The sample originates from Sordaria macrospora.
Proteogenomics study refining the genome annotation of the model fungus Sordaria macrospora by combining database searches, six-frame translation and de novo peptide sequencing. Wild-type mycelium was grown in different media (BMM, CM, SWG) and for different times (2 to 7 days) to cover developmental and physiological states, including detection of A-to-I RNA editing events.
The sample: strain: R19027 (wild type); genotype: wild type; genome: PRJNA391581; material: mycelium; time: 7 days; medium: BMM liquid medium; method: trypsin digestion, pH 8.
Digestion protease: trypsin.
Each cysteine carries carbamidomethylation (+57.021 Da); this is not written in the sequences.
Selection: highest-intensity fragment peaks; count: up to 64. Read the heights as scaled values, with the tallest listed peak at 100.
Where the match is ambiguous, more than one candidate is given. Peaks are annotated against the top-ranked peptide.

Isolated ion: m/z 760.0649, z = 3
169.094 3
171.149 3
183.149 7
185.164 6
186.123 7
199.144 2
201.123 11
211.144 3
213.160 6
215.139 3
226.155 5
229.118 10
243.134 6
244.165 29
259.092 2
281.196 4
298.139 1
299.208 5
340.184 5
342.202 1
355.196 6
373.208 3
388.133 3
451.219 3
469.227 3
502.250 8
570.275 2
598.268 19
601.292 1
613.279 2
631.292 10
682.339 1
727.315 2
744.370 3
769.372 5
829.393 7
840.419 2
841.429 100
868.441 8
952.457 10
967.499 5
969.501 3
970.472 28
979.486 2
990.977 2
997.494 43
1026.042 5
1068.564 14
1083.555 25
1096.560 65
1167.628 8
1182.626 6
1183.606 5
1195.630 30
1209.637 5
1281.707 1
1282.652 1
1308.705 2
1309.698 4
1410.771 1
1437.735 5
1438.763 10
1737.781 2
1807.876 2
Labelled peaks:
ion	m/z
int VV-28	171.149
int PI-28	183.149
int VL-28	185.164
int VV	199.144
a2	201.123
int PI	211.144
int VL	213.160
int LE-28	215.139
y2-18	226.155
b2	229.118
int LE	243.134
y2	244.165
int EE	259.092
b3-18	298.139
int LEP	340.184
int VLE	342.202
y3-18	355.196
y3	373.208
int EEE	388.133
int EPIE	469.227
y4	502.250
int PIEEE	598.268
y5-18	613.279
y5	631.292
y6	744.370
y7	841.429
y8-18	952.457
a9	969.501
y8	970.472
b9-18	979.486
b9	997.494
a10	1068.564
y9	1083.555
b10	1096.560
a11	1167.628
y10	1182.626
b11	1195.630
b12	1308.705
Possible identities:
1) VESVEREPAVVLEPIEEEPK - high
PTMs: none
Theoretical neutral mass: 2277.1740 Da
Precursor mass error: -0.5 ppm
Bonds covered: 11 of 19
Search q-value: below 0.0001
Source protein: HTH APSES-type domain-containing protein (SMACR_04680, A0A8S8ZTE3)
Protein positions: 297-316
Taxon: Sordaria macrospora
Neutral mass: 2277.173 Da